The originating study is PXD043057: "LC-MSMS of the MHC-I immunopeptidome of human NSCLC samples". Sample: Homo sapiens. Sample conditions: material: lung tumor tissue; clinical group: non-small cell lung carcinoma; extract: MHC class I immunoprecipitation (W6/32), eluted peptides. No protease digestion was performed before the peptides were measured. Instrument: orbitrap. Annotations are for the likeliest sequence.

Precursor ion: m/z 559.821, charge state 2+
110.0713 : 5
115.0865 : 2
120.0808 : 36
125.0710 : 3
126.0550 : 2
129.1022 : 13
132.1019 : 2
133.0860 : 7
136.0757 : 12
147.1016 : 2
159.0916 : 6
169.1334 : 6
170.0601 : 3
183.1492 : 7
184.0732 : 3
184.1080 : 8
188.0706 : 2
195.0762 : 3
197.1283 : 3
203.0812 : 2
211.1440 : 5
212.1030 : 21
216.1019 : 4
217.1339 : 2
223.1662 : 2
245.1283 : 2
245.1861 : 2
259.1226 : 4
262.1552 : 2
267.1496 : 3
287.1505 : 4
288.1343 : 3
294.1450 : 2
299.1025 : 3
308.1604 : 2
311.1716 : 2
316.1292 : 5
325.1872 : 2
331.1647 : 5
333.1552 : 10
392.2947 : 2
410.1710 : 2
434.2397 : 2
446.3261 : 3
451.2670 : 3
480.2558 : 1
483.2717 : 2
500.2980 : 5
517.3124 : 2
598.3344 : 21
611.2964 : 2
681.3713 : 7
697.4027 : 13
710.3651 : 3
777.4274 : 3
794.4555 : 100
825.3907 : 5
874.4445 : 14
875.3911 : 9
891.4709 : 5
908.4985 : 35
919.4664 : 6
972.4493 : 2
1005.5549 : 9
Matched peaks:
- y1, 132.1019
- y3, 451.2670
- y4, 598.3344
- y5, 697.4027
- y6, 794.4555
- y7, 908.4985
- y8, 1005.5549
- b2, 211.1440
- b3, 325.1872
- y3-NH3, 434.2397
- y6-NH3, 777.4274
- y7-NH3, 891.4709
- b3-NH3, 308.1604
- a2, 183.1492
- int. PV-CO, 169.1334
- int. PN-CO, 184.1080
- int. PV, 197.1283
- int. PN, 212.1030
- int. NPV, 311.1716
- int. PVFR, 500.2980
- imm. F, 120.0808
- imm. Y, 136.0757
Putative peptide: LPNPVFRYL (very high)
Mods: none; Bond coverage: 7 of 8; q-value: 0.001; Source protein: Cap-specific mRNA (nucleoside-2'-O-)-methyltransferase 2 (CMTR2, Q8IYT2); Location: 694-702; Protein's organism: Homo sapiens; Neutral mass: 1117.627 Da